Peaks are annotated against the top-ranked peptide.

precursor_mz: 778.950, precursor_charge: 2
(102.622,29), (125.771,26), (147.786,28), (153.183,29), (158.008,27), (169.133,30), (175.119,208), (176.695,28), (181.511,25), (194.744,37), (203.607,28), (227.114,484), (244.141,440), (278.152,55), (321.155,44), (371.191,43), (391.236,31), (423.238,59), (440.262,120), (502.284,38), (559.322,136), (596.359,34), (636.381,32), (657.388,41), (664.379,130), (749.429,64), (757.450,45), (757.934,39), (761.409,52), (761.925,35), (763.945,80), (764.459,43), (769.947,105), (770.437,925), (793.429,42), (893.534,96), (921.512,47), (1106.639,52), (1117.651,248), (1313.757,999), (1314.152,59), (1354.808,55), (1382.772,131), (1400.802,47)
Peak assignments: 175.12 y1, 664.38 y6, 793.43 y7, 921.51 y8, 1117.65 y10, 559.32 y10++, 1313.76 y12, 657.39 y12++, 244.14 b2, 440.26 b4, 636.38 b6, 893.53 b8, 1106.64 b11, 1382.77 b13, 321.16 y2-NH3, 502.28 y9-NH3++, 227.11 b2-NH3, 423.24 b4-NH3, 769.95 prec-H2O++, 770.44 prec-NH3++
Leading candidate: SRPVPVKEAAALYR [almost certain]
PTMs: none
Molecular formula: C70H117N21O19
Intensity explained: 82%
Source protein: Tetratricopeptide repeat protein (Amuc_0543, B2UP11)
Observed mass: 1555.885 Da

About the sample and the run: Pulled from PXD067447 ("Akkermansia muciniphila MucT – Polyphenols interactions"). The sample was obtained from Akkermansia muciniphila ATCC BAA-835. Sample details: strain: MucT (ATCC BAA-835); material: cells; medium: basal medium; treatment: vehicle control; time: 21 h. Protein cleavage by trypsin. Run on Orbitrap Exploris 480, fragmented with HCD.